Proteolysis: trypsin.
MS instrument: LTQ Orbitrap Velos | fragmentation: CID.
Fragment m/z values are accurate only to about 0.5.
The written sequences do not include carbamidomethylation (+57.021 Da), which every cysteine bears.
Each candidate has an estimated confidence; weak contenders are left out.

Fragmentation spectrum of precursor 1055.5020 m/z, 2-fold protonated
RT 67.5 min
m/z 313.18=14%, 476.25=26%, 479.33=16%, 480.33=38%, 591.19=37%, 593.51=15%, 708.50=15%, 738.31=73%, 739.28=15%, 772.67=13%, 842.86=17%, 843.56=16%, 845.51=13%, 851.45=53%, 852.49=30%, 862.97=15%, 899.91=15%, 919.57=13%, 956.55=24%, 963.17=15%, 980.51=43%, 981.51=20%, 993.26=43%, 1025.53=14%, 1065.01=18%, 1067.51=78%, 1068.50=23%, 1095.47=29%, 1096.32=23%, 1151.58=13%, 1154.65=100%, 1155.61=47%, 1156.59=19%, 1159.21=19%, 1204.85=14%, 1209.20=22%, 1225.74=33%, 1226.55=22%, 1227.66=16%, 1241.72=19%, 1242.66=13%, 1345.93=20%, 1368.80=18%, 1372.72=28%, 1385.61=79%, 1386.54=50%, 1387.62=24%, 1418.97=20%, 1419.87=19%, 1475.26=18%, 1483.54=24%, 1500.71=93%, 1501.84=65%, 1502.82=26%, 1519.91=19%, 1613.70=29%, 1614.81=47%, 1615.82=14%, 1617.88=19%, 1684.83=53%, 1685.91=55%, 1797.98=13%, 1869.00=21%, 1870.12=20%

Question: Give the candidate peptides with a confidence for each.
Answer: QIAIALDCASSELFDEGDR (0.99)

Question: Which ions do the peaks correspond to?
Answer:
b3: 313.18
y4: 476.25
b5-H2O: 479.33
b5-NH3: 480.33
y5: 591.19
b6-NH3: 593.51
b7-NH3: 708.50
y6: 738.31
y6 isotope: 739.28
y15^2: 842.86
y7: 851.45
y7 isotope: 852.49
b9: 956.55
y8: 980.51
y8 isotope: 981.51
b10-H2O: 1025.53
y9: 1067.51
y9 isotope: 1068.50
y10: 1154.65
y10 isotope: 1155.61
y11: 1225.74
y11 isotope: 1226.55
b12-H2O: 1241.72
b13: 1372.72
y12: 1385.61
y12 isotope: 1386.54
y13-NH3: 1483.54
y13: 1500.71
y13 isotope: 1501.84
b14: 1519.91
y14: 1613.70
b15-NH3: 1617.88
y15: 1684.83
y15 isotope: 1685.91
y16: 1797.98
y17: 1869.00
y17 isotope: 1870.12

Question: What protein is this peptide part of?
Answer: phosphopyruvate hydratase (eno02, Q9LEK7), residues 238 to 256.